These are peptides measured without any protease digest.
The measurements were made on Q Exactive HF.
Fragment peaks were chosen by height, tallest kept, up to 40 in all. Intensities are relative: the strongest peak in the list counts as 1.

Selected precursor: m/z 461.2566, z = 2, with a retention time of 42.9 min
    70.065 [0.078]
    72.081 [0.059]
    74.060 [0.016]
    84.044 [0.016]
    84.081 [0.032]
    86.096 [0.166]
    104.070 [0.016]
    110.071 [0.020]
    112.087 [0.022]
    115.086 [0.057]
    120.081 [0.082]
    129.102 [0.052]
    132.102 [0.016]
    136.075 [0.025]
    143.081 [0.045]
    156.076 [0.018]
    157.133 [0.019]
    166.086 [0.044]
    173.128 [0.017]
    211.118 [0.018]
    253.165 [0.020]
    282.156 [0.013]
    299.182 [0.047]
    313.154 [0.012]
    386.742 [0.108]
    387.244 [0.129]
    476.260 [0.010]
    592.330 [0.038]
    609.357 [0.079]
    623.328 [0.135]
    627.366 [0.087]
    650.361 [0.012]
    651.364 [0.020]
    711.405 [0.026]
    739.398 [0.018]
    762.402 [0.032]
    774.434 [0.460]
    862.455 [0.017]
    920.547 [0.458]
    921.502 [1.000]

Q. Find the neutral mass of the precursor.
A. The calculation (m/z − 1.00728) × 2 returns 920.499 Da.

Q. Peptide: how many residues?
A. 8 residues.

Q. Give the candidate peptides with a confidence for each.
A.
#1 AARPGRFF (98%)

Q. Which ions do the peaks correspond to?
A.
m/z 166.09: y1
m/z 313.15: y2
m/z 623.33: y5
m/z 143.08: b2
m/z 299.18: b3
m/z 609.36: b6
m/z 762.40: y6-17
m/z 282.16: b3-17
m/z 592.33: b6-17
m/z 739.40: b7-17
m/z 115.09: a2
m/z 921.50: parent
m/z 70.07: imm(P)
m/z 112.09: imm(R-17)
m/z 120.08: imm(F)

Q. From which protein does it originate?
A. Structure-specific endonuclease subunit SLX1 (SLX1A, Q9BQ83, Homo sapiens), residues 7 to 14.

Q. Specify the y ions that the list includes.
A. y1, y2 and y5.

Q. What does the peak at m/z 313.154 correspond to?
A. You are looking at y2 at m/z 313.154, which corresponds to the last 2 residues (FF), charge 1+.